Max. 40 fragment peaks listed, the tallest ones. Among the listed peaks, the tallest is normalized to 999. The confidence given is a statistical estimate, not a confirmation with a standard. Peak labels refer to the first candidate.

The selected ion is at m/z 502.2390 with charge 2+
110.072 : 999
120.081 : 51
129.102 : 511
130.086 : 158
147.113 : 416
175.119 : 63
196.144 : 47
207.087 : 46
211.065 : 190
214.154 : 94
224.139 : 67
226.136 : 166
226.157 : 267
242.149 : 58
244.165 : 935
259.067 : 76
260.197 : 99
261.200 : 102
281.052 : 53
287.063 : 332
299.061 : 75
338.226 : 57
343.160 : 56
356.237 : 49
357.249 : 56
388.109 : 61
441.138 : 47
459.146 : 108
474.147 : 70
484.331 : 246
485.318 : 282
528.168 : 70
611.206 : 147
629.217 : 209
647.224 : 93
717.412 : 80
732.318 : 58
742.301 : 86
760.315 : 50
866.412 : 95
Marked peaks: 147.113 y(1) +K, 244.165 y(2) +P, 357.249 y(3) +L, 717.412 y(7), 866.412 y(8) +C(mmts), 287.063 b(2) +HC(mmts), 388.109 b(3) +T, 459.146 b(4) +A, 647.224 b(6) +ST, 760.315 b(7) +L, 129.102 y(1)-H2O, 130.086 y(1)-NH3, 441.138 b(4)-H2O, 528.168 b(5)-H2O, 629.217 b(6)-H2O, 742.301 b(7)-H2O, 259.067 a(2), 732.318 a(7), 110.072 immonium H
Peptide matches:
1. HC(mmts)TASTLPK: 99%
Molecular formula: C41H70N12O13S2
Calculated monoisotopic mass: 1002.4627 Da
Cleavages seen: 7 of 8
Species: Homo sapiens
Neutral mass: 1002.463 Da
Residues whose order the peaks leave open: S5-T6

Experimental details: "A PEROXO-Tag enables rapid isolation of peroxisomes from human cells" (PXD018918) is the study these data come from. Organism: Homo sapiens. Conditions of this sample: strain: HEK293T; material: whole-cell lysate; extract: none (whole-cell digest); pool: Control-PEROXO and HA-PEROXO cells combined, high pH fractionated. The digesting enzyme was trypsin. The data come from Q Exactive HF-X.